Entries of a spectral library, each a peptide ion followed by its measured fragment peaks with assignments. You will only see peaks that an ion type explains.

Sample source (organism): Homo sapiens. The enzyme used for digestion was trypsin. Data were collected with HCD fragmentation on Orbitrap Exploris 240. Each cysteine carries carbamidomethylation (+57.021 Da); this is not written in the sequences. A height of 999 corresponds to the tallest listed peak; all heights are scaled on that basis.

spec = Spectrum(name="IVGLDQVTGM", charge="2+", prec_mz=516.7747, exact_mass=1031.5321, mz=[626.3470,609.3166,498.2951,480.2831,414.1985,386.2049,385.2077,383.2639,357.1774,355.2702,343.1610,308.1267,286.1404,270.1807,244.0928,229.1191,228.1347,213.1600,207.0796,201.1229,200.1386,189.0703,185.1648,183.1134,173.1289,171.1134,159.0767,150.0584,143.1183,141.0662,131.0815], RelativeIntensity=[127,34,64,38,114,41,82,37,42,64,93,202,82,176,200,65,89,272,717,73,45,36,522,53,43,112,458,999,58,52,61], ion=["b6","b6-NH3","b5","b5-H2O","internal GLDQ","internal QVTG","internal VGLD","b4","internal LDQ","a4","internal DQV","y3","internal GLD","b3","internal DQ","internal LD","internal QV","b2","y2","internal VT","internal QV-CO","y2-H2O","a2","internal VT-H2O","internal VT-CO","internal GL","internal TG","y1","internal GL-CO","internal TG-H2O","internal TG-CO"])
Probability correct: 99%

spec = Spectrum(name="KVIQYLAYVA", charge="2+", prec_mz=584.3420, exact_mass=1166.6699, mz=[979.5609,951.5716,816.4983,799.4761,798.4927,788.4986,745.4582,632.3810,604.3798,518.2994,476.2481,469.3170,405.2151,373.2339,348.1925,292.1309,263.1382,242.1507,235.1449,235.1086,207.1127,200.1755,189.1235,185.1283,157.1340,136.0757], RelativeIntensity=[211,71,457,54,22,50,104,131,21,19,56,31,63,25,38,32,54,41,88,33,45,23,216,19,32,999], ion=["b8","a8","b7","b7-NH3","b7-H2O","a7","b6","b5","a5","internal IQYL","internal QYLA","b4","y4-H2O","b6++","internal YLA","internal QY","internal YV","internal IQ","internal YV-CO","internal AY","internal AY-CO","a2","y2","internal LA","internal LA-CO","imm Y"])
Probability correct: 98%